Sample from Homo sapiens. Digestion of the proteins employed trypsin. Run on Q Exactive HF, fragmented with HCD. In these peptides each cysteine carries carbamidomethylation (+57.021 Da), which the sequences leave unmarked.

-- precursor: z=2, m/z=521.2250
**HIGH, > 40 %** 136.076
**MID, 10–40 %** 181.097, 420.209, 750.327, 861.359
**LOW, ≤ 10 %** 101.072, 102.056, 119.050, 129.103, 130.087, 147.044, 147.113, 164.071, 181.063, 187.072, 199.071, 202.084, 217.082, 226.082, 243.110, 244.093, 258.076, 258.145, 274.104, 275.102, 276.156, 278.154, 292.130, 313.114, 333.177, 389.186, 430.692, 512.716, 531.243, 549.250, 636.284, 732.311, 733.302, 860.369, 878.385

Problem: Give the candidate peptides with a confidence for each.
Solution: YQNSESGEK
How sure: 90%

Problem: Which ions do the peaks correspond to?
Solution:
mz,ion
147.113,y(1)
276.156,y(2)
333.177,y(3)
420.209,y(4)
549.250,y(5)
636.284,y(6)
750.327,y(7)
878.385,y(8)
292.130,b(2)
129.103,y(1)-H2O
130.087,y(1)-NH3
258.145,y(2)-H2O
531.243,y(5)-H2O
732.311,y(7)-H2O
733.302,y(7)-NH3
860.369,y(8)-H2O
861.359,y(8)-NH3
430.692,y(8)-H2O 2+
275.102,b(2)-NH3
512.716,parent-NH3 2+
187.072,int. GE
199.071,int. SE-H2O
202.084,int. NS
217.082,int. SE
243.110,int. QN
274.104,int. ESG
101.072,Q immonium
102.056,E immonium
136.076,Y immonium

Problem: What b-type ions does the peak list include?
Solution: b2.